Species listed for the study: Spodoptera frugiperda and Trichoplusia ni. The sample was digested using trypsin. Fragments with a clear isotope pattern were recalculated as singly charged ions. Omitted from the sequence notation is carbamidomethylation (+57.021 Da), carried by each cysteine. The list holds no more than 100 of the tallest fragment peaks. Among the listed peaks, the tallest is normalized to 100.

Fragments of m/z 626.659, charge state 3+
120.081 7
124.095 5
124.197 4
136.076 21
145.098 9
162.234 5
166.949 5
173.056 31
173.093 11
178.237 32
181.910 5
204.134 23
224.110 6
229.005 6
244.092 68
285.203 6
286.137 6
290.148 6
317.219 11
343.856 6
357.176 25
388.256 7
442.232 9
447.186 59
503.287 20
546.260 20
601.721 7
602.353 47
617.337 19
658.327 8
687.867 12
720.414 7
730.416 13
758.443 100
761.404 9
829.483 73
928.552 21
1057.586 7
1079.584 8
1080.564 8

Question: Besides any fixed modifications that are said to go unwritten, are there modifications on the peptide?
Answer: None.

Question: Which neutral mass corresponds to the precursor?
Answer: The neutral mass is 1876.955 Da, from (m/z − 1.00728) × 3.

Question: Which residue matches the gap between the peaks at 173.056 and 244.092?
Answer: The gap comes to 71.036. The residue that fits is alanine (A), residue mass 71.037.

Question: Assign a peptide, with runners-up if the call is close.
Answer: DGALFPGYEVAGVVDAIGK
ID confidence: 99%

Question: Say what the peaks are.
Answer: {"Imm-F": 120.081, "Imm-Y": 136.076, "b2": 173.056, "y2": 204.134, "b3": 244.092, "y3": 317.219, "b4": 357.176, "y4": 388.256, "PGYE internal": 447.186, "y5": 503.287, "PGYEV internal": 546.260, "y6": 602.353, "b7": 658.327, "y14^2+": 687.867, "y8": 758.443, "y15^2+": 761.404, "y9": 829.483, "y10": 928.552, "y11": 1057.586}

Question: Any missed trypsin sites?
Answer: No missed sites.

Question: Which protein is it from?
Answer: SFRICE_006732 (SFRICE_006732, A0A2H1VLY5, Spodoptera frugiperda), residues 91 to 109 (shared; other genes: 1).

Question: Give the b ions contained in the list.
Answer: b2, b3, b4 and b7.

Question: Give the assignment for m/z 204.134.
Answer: It is y2 at m/z 204.134: the last 2 residues (GK), charge 1+.